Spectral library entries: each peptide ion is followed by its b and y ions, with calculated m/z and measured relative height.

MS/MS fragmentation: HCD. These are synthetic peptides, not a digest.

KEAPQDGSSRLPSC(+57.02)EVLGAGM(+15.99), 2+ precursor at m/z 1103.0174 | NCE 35
```
166.05	547 y1
223.07	1000 y2
258.14	102 b2
294.11	294 y3
329.18	779 b3
351.13	517 y4
426.23	23 b4
464.22	532 y5
554.29	67 b5
563.29	92 y6
633.83	20 b12++
669.32	619 b6
726.34	30 b7
757.36	43 b14++
813.37	126 b8
821.88	464 b15++
871.41	481 b16++
927.95	443 b17++
938.93	81 y18++
956.47	182 b18++
974.45	120 y19++
991.98	253 b19++
1020.49	143 b20++
1036.44	82 y10
1056.51	119 b10
1169.59	115 b11
```

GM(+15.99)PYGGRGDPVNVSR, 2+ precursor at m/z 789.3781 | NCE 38
```
175.12	220 y1
205.06	12 b2
262.15	44 y2
361.22	14 y3
475.26	23 y4
557.29	12 y11++
638.82	14 y12++
671.38	1000 y6
687.35	76 y13++
907.37	67 b9
```

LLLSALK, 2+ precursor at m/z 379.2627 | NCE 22
```
147.11	21 y1
227.18	295 b2
260.20	23 y2
266.18	10 y5++
322.72	13 y6++
331.23	23 y3
340.26	11 b3
418.27	128 y4
427.29	2 b4
498.33	9 b5
531.35	1000 y5
611.41	1 b6
644.43	232 y6
```